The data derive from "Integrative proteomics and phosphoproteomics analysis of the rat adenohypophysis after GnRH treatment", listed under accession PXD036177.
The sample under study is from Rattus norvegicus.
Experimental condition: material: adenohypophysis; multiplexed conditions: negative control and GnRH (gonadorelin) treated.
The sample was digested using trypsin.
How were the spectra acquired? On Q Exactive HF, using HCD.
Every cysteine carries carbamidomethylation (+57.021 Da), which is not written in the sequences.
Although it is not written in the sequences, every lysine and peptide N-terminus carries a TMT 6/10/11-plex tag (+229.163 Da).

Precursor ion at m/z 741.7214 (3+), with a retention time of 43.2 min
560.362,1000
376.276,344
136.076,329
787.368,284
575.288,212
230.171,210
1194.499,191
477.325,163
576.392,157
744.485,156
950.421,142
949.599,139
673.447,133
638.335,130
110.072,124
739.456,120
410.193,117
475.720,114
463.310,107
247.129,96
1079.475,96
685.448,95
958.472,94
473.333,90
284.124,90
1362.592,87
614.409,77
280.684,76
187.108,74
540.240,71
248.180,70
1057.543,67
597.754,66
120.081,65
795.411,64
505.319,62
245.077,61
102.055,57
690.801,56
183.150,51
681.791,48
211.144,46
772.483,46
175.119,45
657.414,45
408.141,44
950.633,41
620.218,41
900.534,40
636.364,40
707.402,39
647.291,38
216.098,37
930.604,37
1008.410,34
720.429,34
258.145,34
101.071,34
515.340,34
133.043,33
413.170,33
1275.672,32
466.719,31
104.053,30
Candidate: ETDPDYEDVSVALPSK
Assignment confidence: firm, 99%
Monoisotopic mass: 2222.1360 Da
Mass error: +2.9 ppm
Explained intensity: 57%
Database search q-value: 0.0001
Source protein: YEATS domain-containing protein 2 (Yeats2, A6JSC0)
Species: Rattus norvegicus
Order not shown by the fragments: E1-D3, P4-D5, V9-V11
Ions assigned:
560.362,1000 y3
376.276,344 y1
136.076,329 immonium Y
787.368,284 b5
575.288,212 b3
230.171,210 cleaved tag
1194.499,191 b8
477.325,163 n/a
576.392,157 n/a
744.485,156 y5
950.421,142 b6
949.599,139 n/a
673.447,133 y4
638.335,130 n/a
110.072,124 n/a
739.456,120 n/a
410.193,117 n/a
475.720,114 n/a
463.310,107 y2
247.129,96 n/a
1079.475,96 b7
685.448,95 n/a
958.472,94 n/a
473.333,90 n/a
284.124,90 n/a
1362.592,87 b10-18
614.409,77 n/a
280.684,76 y3^2+
187.108,74 internal-VS
540.240,71 n/a
248.180,70 n/a
1057.543,67 n/a
597.754,66 n/a
120.081,65 n/a
795.411,64 n/a
505.319,62 n/a
245.077,61 internal-ED
102.055,57 immonium E
690.801,56 n/a
183.150,51 internal-LP-28
681.791,48 n/a
211.144,46 internal-LP
772.483,46 n/a
175.119,45 n/a
657.414,45 n/a
408.141,44 internal-DYE
950.633,41 n/a
620.218,41 internal-PDYED
900.534,40 n/a
636.364,40 n/a
707.402,39 n/a
647.291,38 n/a
216.098,37 n/a
930.604,37 n/a
1008.410,34 n/a
720.429,34 n/a
258.145,34 internal-SVA
101.071,34 n/a
515.340,34 n/a
133.043,33 n/a
413.170,33 n/a
1275.672,32 n/a
466.719,31 n/a
104.053,30 n/a